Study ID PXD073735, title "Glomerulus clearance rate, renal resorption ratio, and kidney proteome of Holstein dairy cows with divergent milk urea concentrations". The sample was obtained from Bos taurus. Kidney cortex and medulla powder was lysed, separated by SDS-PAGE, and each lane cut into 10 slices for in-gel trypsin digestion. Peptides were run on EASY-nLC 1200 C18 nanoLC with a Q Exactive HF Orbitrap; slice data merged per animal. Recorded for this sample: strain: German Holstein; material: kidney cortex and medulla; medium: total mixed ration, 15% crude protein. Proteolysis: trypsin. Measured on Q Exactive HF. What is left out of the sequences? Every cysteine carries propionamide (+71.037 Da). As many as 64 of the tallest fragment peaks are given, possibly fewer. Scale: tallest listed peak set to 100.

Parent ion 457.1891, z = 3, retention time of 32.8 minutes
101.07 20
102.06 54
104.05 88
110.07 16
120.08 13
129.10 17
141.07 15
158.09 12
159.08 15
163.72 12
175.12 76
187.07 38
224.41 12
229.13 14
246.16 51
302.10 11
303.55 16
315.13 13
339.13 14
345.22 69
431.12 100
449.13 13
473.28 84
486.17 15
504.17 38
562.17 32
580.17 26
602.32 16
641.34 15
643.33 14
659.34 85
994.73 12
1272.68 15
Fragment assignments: {"y1": 175.12, "y2": 246.16, "y3": 345.22, "y4": 473.28, "y5": 602.32, "y6": 659.34, "b2": 187.07, "b3": 302.10, "b4": 449.13, "b5": 580.17, "y1-17": 158.09, "y2-17": 229.13, "y6-18": 641.34, "b4-18": 431.12, "b5-18": 562.17, "a1": 102.06, "a2": 159.08, "int(GEQ)": 315.13, "imm. Q": 101.07, "imm. M": 104.05}
Candidate: EGDM(+15.99)MMGEQVAR (0.99)
Modifications: oxidation on M4
Theoretical neutral mass: 1368.5472 Da
Precursor error: -1.3 ppm
Matched intensity: 80%
Bond coverage: 10 of 11
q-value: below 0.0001
Protein match: Prostaglandin reductase 1 (PTGR1, Q3SZJ4)
Position in protein: 59-70
Protein's organism: Bos taurus
Neutral mass: 1368.545 Da
Stretches of unproven order: E1-G2